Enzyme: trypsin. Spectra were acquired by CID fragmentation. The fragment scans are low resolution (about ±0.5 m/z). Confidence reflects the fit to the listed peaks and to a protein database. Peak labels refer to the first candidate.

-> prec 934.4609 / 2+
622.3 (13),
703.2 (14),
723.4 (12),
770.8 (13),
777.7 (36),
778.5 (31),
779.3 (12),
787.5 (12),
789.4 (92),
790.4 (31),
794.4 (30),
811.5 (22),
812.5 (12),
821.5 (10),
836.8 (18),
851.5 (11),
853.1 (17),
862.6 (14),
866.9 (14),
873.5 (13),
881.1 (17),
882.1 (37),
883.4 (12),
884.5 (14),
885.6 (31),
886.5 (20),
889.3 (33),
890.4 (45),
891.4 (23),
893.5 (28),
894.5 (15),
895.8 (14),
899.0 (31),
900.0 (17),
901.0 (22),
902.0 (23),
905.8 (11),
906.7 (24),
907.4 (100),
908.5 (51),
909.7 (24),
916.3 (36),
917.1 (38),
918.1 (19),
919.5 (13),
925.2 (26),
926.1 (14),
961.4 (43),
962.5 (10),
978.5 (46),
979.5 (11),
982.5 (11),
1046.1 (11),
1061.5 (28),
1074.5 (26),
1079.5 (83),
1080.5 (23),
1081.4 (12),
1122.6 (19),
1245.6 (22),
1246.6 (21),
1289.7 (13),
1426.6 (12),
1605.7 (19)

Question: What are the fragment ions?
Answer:
* 789.4 = y7
* 890.4 = y8 +T
* 961.4 = y9 +A
* 1074.5 = y10 +I
* 1246.6 = y12 +TA
* 622.3 = b6
* 723.4 = b7 +T
* 794.4 = b8 +A
* 907.4 = b9 +I
* 978.5 = b10 +A
* 1079.5 = b11 +T
* 1289.7 = b13 +PI
* 1605.7 = b16 +DNS
* 1061.5 = b11-H2O
* 790.4 = y7 M+1
* 891.4 = y8 M+1
* 908.5 = b9 M+1
* 962.5 = y9 M+1
* 979.5 = b10 M+1
* 1080.5 = b11 M+1

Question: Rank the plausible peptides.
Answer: GHNDVVTAIATPIDNSPF 0.99